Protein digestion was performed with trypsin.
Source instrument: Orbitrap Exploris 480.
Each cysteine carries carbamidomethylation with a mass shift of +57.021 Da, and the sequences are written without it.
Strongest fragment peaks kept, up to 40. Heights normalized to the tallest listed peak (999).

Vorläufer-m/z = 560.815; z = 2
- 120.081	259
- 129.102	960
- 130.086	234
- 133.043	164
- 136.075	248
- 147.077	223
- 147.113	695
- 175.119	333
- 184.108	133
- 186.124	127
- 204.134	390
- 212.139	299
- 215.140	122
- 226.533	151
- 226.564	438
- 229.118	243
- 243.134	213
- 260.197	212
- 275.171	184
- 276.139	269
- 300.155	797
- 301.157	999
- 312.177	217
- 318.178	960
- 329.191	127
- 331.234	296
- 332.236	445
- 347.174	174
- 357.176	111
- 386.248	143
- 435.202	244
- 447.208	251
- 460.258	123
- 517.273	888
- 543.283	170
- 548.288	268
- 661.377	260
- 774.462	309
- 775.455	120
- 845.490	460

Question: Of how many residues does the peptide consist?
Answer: It contains 10 residues.

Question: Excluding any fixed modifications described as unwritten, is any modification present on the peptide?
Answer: Yes. To report: oxidation on M1.

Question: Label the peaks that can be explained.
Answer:
mz,ion
129.102,y1-H2O
147.113,y1
845.490,y8
204.134,y2
774.462,y7
212.139,b2-CH4SO
276.139,b2
548.288,y5
661.377,y6
435.202,y4
130.086,y1-NH3
275.171,y3
347.174,b3
133.043,imm(C(cam))
186.124,y2-H2O
460.258,b4

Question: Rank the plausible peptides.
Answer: M[+15.9949]KAIILCAGK
P(correct): 99%